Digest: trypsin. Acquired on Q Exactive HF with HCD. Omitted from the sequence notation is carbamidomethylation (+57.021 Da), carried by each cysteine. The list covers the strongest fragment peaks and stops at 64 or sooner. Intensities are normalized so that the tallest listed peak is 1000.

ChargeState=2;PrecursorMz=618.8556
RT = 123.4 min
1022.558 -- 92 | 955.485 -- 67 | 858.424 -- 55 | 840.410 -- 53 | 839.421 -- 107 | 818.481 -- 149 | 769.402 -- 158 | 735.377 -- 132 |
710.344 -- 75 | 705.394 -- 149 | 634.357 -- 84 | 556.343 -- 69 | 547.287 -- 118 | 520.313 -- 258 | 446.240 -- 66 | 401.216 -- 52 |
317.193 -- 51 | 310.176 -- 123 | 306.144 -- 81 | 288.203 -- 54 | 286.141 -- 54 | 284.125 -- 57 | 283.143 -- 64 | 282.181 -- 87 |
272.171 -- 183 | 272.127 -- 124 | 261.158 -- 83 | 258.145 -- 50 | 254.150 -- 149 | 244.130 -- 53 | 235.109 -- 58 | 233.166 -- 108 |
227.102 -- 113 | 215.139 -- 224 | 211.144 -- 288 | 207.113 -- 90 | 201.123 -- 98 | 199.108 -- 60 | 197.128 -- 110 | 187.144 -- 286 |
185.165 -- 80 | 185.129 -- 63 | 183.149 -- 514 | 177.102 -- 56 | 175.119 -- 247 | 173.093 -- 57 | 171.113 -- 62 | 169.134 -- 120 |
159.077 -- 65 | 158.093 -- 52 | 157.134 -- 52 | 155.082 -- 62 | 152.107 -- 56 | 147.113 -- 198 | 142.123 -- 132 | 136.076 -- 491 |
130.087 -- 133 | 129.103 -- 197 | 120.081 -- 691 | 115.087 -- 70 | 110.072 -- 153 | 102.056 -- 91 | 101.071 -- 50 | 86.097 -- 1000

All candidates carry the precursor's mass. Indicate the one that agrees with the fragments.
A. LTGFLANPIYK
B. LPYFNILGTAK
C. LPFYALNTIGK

Answer: A
Series b and y, matched ions: 8 for A, 2 for B and 3 for C.

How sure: confident, 99%
Identified fragments:
m/z 86.097: immonium L/I
m/z 120.081: immonium F
m/z 129.103: y_1-H2O
m/z 130.087: y_1-NH3
m/z 136.076: immonium Y
m/z 147.113: y_1
m/z 157.134: int. LA-CO
m/z 159.077: int. TG
m/z 183.149: int. PI-CO
m/z 185.129: int. LA
m/z 187.144: a_2
m/z 197.128: b_2-H2O
m/z 211.144: int. PI
m/z 215.139: b_2
m/z 233.166: int. FL-CO
m/z 254.150: b_3-H2O
m/z 261.158: int. FL
m/z 283.143: int. ANP
m/z 306.144: int. TGF
m/z 310.176: y_2
m/z 401.216: b_4-H2O
m/z 446.240: int. FLAN
m/z 520.313: y_4
m/z 634.357: y_5
m/z 705.394: y_6
m/z 818.481: y_7
m/z 1022.558: y_9
Likely also present: TWRPLDPEFYTEAAR (3+), giving y_1 175.119, y_3 317.193, y_5 547.287, y_6 710.344, b_6 769.402